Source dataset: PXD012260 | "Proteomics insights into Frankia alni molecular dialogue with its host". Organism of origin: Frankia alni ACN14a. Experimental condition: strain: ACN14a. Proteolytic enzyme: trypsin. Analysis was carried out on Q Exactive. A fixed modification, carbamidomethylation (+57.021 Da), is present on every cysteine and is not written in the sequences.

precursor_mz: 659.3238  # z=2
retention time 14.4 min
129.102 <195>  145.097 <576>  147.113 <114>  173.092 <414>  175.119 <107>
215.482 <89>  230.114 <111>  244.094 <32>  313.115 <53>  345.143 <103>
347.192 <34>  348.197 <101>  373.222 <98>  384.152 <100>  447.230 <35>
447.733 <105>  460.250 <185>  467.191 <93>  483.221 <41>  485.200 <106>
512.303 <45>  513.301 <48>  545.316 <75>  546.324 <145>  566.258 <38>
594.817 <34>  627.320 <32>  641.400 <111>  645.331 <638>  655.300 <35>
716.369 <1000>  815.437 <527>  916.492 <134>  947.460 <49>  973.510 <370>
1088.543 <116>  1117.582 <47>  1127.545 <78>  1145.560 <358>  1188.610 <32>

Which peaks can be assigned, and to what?
y1 +R	175.12
y3 +PT	373.22
y4 +S	460.25
y6 +GQ	645.33
y7 +A	716.37
y8 +V	815.44
y9 +T	916.49
y10 +G	973.51
y11 +D	1088.54
y12 +G	1145.56
b2 +TA	173.09
b3 +G	230.11
b4 +D	345.14
y6-H2O	627.32
y12-H2O	1127.55
b5-H2O	384.15
b6-H2O	485.20
b8-H2O	655.30
a2	145.10
internal AGD	244.09

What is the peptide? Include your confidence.
1) TAGDGTVAGQSPTR - 99%

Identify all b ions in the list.
b2, b3 and b4.

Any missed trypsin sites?
No, none.